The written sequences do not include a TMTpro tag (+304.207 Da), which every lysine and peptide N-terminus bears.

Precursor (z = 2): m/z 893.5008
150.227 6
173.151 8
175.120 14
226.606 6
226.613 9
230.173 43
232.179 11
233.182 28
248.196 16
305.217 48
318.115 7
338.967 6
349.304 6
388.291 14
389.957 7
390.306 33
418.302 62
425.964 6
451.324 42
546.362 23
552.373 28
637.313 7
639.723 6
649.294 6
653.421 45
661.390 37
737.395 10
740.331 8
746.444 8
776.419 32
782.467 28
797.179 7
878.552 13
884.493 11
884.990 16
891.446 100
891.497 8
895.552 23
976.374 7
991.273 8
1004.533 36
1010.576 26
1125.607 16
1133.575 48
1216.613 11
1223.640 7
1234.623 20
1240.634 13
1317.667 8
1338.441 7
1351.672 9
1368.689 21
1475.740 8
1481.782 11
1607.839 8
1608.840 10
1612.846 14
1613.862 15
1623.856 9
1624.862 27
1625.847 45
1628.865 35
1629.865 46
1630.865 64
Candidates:
1. LQDDDIETTK 99%
Monoisotopic mass: 1784.9653 Da
Mass error: +12.2 ppm
Bond coverage: 9 of 9
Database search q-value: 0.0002
Protein match: Nuclear pore complex protein Nup85 (Nup85, Q8R480)
Residues: 622-631
Observed mass: 1784.987 Da
Stretches of unproven order: none
Ion assignments: 891.446 = b5+ | 418.302 = b1+ | 1133.575 = b7+ | 305.217 = cleaved tag | 653.421 = y3+ | 451.324 = y1+ | 661.390 = b3+ | 1004.533 = b6+ | 390.306 = a1+ | 776.419 = b4+ | 782.467 = y4+ | 552.373 = y2+ | 1010.576 = y6+ | 546.362 = b2+ | 895.552 = y5+ | 1368.689 = y9+ | 1234.623 = b8+ | 1125.607 = y7+ | 884.990 = precursor-NH3++ | 1240.634 = y8+ | 1216.613 = b8-H2O+ | 884.493 = precursor-H2O++ | 1351.672 = y9-NH3+ | 1317.667 = b9-H2O+

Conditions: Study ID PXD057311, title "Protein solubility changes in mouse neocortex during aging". The origin of the sample is Mus musculus. The protease here was trypsin. Fragmentation was carried out by HCD, with Orbitrap Exploris 480 as the instrument.